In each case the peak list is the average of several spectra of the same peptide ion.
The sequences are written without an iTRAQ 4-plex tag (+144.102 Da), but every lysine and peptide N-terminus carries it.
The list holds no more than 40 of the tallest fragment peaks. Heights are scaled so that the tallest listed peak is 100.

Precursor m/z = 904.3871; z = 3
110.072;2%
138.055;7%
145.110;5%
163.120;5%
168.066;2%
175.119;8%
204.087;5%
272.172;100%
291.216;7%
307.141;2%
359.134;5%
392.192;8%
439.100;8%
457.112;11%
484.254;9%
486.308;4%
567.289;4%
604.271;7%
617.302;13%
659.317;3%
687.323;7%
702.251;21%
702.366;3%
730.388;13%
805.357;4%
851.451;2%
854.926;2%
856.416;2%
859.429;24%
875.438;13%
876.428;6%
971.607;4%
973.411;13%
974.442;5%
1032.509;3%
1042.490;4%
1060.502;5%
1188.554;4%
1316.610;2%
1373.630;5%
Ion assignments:
  175.119 y1 +R
  272.172 y2 +P
  484.254 y4 +PD
  973.411 y8
  617.302 b5
  730.388 b6 +L
  859.429 b7 +E
  1060.502 b10 +GGS
  1188.554 b11 +Q
  1316.610 b12 +Q
  1373.630 b13 +G
  567.289 y5-H3PO4
  875.438 y8-H3PO4
  1042.490 b10-H2O
  1032.509 a10
  702.251 int PPNT[+79.9663]PD
  145.110 whole tag
  876.428 y8-H3PO4 isotope
Shortlist: {"VDGSNLEGGSQQGPST[+79.9663]PPNT[+79.9663]PDPR": "80%", "VDGSNLEGGSQQGPS[+79.9663]TPPNT[+79.9663]PDPR": "20%"}
The site of the modification is ambiguous.
Protein's organism: Mus musculus

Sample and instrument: Sample origin: Mus musculus. The spectra were recorded with HCD fragmentation.